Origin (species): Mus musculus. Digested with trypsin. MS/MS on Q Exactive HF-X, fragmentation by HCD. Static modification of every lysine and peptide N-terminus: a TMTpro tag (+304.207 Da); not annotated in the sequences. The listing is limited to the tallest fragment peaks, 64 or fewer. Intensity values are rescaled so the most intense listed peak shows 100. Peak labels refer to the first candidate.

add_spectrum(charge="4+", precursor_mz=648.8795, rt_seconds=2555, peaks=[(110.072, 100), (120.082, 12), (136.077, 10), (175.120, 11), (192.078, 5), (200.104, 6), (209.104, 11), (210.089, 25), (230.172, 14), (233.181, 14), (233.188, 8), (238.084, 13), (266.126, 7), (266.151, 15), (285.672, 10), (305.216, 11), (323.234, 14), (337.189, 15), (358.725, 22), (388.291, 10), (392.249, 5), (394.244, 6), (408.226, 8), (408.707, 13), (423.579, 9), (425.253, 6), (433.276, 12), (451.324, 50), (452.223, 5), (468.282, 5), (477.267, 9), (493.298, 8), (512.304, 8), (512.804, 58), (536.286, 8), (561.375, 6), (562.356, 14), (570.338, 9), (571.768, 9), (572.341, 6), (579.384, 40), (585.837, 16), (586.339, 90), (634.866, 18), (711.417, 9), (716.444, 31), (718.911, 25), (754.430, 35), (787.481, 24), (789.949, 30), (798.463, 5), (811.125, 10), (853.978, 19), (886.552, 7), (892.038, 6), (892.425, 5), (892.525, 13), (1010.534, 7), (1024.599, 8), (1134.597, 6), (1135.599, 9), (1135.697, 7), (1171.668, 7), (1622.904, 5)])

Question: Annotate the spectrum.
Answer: immonium H = 110.072, immonium F = 120.082, int AQ = 200.104, int AH = 209.104, int HQ = 266.126, int PPA = 266.151, intact tag = 305.216, int PPAA = 337.189, y_3²⁺ = 358.725, y_4²⁺ = 394.244, int PPAAA = 408.226, y_1 = 451.324, b_2 = 477.267, b_4²⁺ = 512.804, int PPAAAQ = 536.286, y_2-H2O = 561.375, y_2-NH3 = 562.356, y_8-NH3²⁺ = 570.338, y_2 = 579.384, b_5²⁺ = 586.339, b_6²⁺ = 634.866, y_11²⁺ = 711.417, y_3 = 716.444, b_8²⁺ = 718.911, b_9²⁺ = 754.430, y_4 = 787.481, b_10²⁺ = 789.949, b_11²⁺ = 853.978, y_5 = 886.552, b_4 = 1024.599, b_5 = 1171.668

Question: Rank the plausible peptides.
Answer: GDKDFPPAAAQVAHQK 0.99

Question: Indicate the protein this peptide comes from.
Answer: Death-associated protein 1 (Dap, Q91XC8), residues 66 to 81.

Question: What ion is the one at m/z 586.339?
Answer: m/z 586.339 is assigned as b_5²⁺, that is, the first 5 residues (GDKDF), charge 2+.

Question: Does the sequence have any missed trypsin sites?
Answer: Missed cleavages: 1; C-terminal to K3.

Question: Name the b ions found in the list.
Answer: b2, b4, b5, b6, b8, b9, b10 and b11.